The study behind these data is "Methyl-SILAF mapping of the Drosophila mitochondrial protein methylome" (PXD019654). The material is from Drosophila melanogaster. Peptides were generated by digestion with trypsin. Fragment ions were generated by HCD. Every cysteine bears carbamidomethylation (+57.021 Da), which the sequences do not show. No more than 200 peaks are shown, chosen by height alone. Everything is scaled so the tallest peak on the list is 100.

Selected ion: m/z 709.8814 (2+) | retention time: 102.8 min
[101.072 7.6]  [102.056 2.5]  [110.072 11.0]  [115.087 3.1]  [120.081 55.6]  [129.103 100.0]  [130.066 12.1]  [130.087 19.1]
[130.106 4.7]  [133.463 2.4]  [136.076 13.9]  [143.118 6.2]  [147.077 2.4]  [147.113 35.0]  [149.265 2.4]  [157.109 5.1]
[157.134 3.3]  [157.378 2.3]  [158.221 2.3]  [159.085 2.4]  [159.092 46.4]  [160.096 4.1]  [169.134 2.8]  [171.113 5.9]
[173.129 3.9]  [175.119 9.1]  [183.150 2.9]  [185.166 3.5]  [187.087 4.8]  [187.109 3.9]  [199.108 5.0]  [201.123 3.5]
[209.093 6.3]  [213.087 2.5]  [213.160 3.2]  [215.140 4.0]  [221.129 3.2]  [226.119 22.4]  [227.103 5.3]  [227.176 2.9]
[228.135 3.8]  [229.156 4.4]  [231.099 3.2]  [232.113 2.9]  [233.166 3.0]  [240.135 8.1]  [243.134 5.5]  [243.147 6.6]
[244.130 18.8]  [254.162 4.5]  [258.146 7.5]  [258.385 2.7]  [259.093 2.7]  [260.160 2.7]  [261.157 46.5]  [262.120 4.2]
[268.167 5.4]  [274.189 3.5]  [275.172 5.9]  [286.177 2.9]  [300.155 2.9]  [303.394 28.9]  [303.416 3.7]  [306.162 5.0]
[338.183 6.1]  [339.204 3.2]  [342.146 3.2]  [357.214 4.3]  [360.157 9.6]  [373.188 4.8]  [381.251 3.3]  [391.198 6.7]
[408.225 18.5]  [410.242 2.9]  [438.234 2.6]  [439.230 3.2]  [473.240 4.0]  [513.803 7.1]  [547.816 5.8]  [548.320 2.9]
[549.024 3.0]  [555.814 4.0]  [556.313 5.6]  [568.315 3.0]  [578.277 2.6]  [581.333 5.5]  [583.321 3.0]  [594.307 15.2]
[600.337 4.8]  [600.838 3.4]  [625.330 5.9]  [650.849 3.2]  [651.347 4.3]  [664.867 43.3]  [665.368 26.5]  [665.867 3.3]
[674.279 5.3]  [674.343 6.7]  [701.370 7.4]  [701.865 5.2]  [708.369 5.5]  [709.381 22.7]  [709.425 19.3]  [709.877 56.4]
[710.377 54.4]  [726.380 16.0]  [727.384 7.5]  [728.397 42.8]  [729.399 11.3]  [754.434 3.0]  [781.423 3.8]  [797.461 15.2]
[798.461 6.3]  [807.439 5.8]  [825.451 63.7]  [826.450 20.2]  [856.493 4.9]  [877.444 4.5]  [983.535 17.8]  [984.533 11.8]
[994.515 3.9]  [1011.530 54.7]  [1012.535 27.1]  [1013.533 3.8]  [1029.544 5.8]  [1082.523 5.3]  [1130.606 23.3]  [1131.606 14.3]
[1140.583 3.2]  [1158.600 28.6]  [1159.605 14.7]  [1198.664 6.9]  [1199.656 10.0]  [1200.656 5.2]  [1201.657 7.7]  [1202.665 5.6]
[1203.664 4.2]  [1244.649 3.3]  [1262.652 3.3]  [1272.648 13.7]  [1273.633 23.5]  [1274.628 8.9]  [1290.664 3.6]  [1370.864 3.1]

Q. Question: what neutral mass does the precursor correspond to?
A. In daltons, 1417.748, from (m/z − 1.00728) × 2.

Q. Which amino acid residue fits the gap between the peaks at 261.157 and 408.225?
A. A gap of 147.068 fits phenylalanine (F), residue mass 147.068.

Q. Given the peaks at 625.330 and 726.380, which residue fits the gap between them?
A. The distance between the peaks is 101.050, which fits the residue mass of threonine (T), 101.048.

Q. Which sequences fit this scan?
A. RPELETVWFNK (confident, 99%)

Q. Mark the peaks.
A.
  102.056 immonium E
  120.081 immonium F
  129.103 y1-H2O+
  130.087 y1-NH3+
  130.106 y1-H2O+ isotope
  147.113 y1+
  159.092 immonium W
  160.096 immonium W isotope
  173.129 int TV-CO
  199.108 int PE-CO
  201.123 int TV
  209.093 int PE-H2O
  213.087 int ET-H2O
  215.140 int EL-CO
  227.103 int PE
  231.099 int ET
  243.134 int EL
  243.147 y2-H2O+
  244.130 y2-NH3+
  254.162 b2+
  261.157 y2+
  262.120 int FN
  391.198 y3-NH3+
  408.225 y3+
  594.307 y4+
  625.330 b5+
  701.370 precursor-NH3++
  701.865 precursor-NH3++ isotope
  709.877 precursor++
  710.377 precursor++ isotope
  726.380 b6+
  727.384 b6+ isotope
  797.461 a7+
  798.461 a7+ isotope
  807.439 b7-H2O+
  825.451 b7+
  826.450 b7+ isotope
  983.535 a8+
  984.533 a8+ isotope
  1011.530 b8+
  1012.535 b8+ isotope
  1013.533 b8+ 2nd isotope
  1130.606 a9+
  1131.606 a9+ isotope
  1140.583 b9-H2O+
  1158.600 b9+
  1159.605 b9+ isotope
  1244.649 a10+
  1262.652 y10+
  1272.648 b10+

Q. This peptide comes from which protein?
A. Sideroflexin-1-3 (Sfxn1-3, Q9VN13), residues 309 to 319.

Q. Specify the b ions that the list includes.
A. b2, b5, b6, b7, b8, b9 and b10.

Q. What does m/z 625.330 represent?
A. The m/z 625.330 peak is b5+, meaning the first 5 residues (RPELE), charge 1+.